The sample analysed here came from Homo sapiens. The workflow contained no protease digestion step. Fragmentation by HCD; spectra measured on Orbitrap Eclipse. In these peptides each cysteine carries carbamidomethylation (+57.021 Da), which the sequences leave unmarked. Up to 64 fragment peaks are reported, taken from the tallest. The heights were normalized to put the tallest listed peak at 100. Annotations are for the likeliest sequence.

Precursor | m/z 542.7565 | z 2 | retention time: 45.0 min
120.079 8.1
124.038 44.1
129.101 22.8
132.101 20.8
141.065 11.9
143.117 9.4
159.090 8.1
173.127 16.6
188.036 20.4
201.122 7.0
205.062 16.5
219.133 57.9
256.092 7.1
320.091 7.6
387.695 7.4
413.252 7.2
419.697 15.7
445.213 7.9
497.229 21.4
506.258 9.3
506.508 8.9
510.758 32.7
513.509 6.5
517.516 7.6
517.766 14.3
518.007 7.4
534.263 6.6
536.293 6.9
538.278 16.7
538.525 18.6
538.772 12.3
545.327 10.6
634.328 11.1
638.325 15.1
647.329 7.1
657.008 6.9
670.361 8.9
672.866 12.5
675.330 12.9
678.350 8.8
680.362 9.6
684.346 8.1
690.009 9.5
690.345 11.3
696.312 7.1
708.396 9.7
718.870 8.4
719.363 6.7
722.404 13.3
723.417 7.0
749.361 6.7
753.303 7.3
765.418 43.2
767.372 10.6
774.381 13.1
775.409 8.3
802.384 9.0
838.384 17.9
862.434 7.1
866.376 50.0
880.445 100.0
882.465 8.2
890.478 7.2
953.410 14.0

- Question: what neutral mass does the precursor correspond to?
  With 1.00728 as the proton mass, (m/z − 1.00728) × 2 = 1083.498 Da.

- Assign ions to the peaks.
  132.101	y1 +L
219.133	y2 +S
708.396	y6
765.418	y7 +G
880.445	y8 +D
205.062	b2 +GM(ox)
320.091	b3 +D
753.303	b7
866.376	b8 +I
953.410	b9 +S
201.122	y2-H2O
862.434	y8-H2O
141.065	b2-CH4SO
256.092	b3-CH4SO
838.384	a8
510.758	parent-CH4SO 2+

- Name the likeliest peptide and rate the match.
  GM(ox)DGYRGISL (prob. 99%)

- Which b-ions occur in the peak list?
  b2, b3, b7, b8 and b9.

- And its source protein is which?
  Lysozyme C (LYZ, P61626), residues 34 to 43.

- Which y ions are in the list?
  y1, y2, y6, y7 and y8.

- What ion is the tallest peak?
  That's y8 at m/z 880.445, in other words the last 8 residues (DGYRGISL), charge 1+.